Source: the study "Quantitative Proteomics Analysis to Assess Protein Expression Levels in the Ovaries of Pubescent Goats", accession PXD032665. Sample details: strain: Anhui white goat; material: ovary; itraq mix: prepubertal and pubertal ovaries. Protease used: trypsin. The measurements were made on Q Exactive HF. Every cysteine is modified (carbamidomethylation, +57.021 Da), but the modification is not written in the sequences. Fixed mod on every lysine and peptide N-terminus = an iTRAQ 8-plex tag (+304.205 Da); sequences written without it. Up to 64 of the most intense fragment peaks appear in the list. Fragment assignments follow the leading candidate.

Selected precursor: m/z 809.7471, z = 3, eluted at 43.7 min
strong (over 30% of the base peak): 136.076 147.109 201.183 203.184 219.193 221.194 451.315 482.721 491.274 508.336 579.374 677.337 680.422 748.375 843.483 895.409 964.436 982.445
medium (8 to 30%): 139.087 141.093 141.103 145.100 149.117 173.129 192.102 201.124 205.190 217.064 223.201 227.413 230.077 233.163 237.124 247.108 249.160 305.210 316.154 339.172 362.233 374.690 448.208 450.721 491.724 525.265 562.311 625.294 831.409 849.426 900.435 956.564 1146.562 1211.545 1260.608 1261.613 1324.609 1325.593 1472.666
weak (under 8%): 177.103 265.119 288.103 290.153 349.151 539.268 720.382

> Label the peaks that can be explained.
451.315 -> y1 | 508.336 -> y2 | 579.374 -> y3 | 680.422 -> y4 | 843.483 -> y5 | 956.564 -> y6 | 362.233 -> b1 | 491.274 -> b2 | 562.311 -> b3 | 677.337 -> b4 | 748.375 -> b5 | 895.409 -> b6 | 982.445 -> b7 | 831.409 -> b6-64 | 964.436 -> b7-18 | 720.382 -> a5 | 173.129 -> internal-SL-28 | 201.124 -> internal-SL | 230.077 -> internal-DGG | 237.124 -> internal-YT-28 | 247.108 -> internal-YT-18 | 265.119 -> internal-YT | 525.265 -> internal-FIYT | 136.076 -> imm Y | 305.210 -> intact tag

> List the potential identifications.
#1 GEADAM(ox)SLDGGFIYTAGK (0.99)

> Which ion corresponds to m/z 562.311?
The ion b3 gives the peak at m/z 562.311; it corresponds to the first 3 residues (GEA), charge 1+.

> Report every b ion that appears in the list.
b1, b2, b3, b4, b5, b6 and b7.

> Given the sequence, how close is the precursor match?
The error is -2.2 ppm, given a calculated m/z of 809.7489.

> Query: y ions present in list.
y1, y2, y3, y4, y5 and y6.